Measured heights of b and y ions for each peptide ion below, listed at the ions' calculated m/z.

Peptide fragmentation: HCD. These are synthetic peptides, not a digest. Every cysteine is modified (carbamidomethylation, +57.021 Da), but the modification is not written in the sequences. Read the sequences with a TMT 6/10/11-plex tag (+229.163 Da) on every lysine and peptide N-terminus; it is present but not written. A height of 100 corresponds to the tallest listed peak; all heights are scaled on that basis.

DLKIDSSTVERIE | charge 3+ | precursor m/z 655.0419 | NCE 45
148.060 12 y_1
261.145 12 y_2
345.197 100 b_1
408.273 32 b_3^2+
417.246 37 y_3
458.281 25 b_2
464.815 12 b_4^2+
522.329 83 b_5^2+
546.288 7 y_4
565.845 14 b_6^2+
609.361 26 b_7^2+
645.357 9 y_5
659.885 20 b_8^2+
709.419 5 b_9^2+
746.404 6 y_6
773.940 7 b_10^2+
809.964 5 y_12^2+
815.539 2 b_3
833.436 7 y_7
920.468 42 y_8
1035.495 8 y_9
1148.579 6 y_10

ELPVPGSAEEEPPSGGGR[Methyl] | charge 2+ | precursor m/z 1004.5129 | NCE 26
189.135 2 y_1
359.213 30 b_1
360.199 2 y_4
472.297 96 b_2
569.350 7 b_3
641.337 69 y_7
668.418 100 b_4
670.807 16 y_14^2+
720.342 2 y_15^2+
768.868 9 y_16^2+
770.379 11 y_8
822.492 4 b_6
825.410 14 y_17^2+
899.422 7 y_9
909.524 4 b_7
980.561 3 b_8
1028.464 5 y_10
1099.501 5 y_11
1109.604 7 b_9
1238.647 8 b_10
1340.608 66 y_14
1367.689 41 b_11
1439.676 2 y_15
1536.729 54 y_16
1649.813 6 y_17

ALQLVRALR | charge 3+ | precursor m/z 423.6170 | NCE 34
175.119 100 y_1
258.174 6 y_4^2+
288.203 11 y_2
301.207 38 b_1
307.708 9 y_5^2+
359.240 41 y_3
364.250 7 y_6^2+
414.291 54 b_2
428.280 8 y_7^2+
455.805 27 b_6^2+
484.822 16 y_8^2+
491.324 18 b_7^2+
542.350 54 b_3
547.866 24 b_8^2+
614.410 1 y_5
655.434 21 b_4
727.494 1 y_6
754.502 3 b_5

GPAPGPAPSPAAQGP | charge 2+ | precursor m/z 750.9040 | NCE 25
116.071 6 y_1
173.092 23 y_2
301.151 18 y_3
372.188 7 y_4
443.225 1 y_5
455.282 36 b_3
540.278 26 y_6
724.362 15 y_8
777.446 100 b_7
892.452 2 y_10
961.530 62 b_9
1046.526 11 y_12
1129.620 17 b_11
1200.657 30 b_12
1328.716 14 b_13
1385.737 2 b_14

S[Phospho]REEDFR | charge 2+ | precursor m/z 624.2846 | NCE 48
175.119 56 y_1
322.187 100 y_2
437.214 2 y_3
695.299 5 y_5

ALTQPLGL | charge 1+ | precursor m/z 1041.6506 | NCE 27
301.207 8 b_1
399.260 12 y_4
414.291 17 b_2
515.339 21 b_3
527.319 3 y_5
643.398 100 b_4
740.450 3 b_5
741.451 1 y_7
853.534 18 b_6
910.556 9 b_7